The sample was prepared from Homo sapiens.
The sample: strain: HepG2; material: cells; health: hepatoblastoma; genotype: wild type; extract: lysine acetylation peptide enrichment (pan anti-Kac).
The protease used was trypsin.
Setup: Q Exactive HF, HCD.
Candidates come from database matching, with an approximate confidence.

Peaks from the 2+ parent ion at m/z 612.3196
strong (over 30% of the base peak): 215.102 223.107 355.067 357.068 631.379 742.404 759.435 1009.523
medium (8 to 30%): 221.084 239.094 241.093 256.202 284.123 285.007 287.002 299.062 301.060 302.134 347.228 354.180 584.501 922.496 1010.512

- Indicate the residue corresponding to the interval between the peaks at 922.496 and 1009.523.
  Subtraction gives 87.027, which matches the residue mass of serine (S) (87.032).

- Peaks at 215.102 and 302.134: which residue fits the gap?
  Observed difference: 87.032. Matching residue: serine (S). Residue mass: 87.032.

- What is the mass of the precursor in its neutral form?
  Mass (neutral) 1222.625 Da, computed as (m/z − 1.00728) × 2.

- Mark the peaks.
  y3 +SIK = 347.228, y6 +GGK[Acetyl] = 631.379, y7 +Q = 759.435, y8 +Y = 922.496, y9 +S = 1009.523, b2 +DV = 215.102, b3 +S = 302.134, y7-NH3 = 742.404, b3-H2O = 284.123

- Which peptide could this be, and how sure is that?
  #1 DVSYQGGK[Acetyl]SIK (0.99)

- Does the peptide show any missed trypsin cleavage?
  None were missed.

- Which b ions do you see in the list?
  b2 and b3.

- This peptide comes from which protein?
  Histone-lysine N-methyltransferase 2C (KMT2C, Q8NEZ4), residues 751 to 761.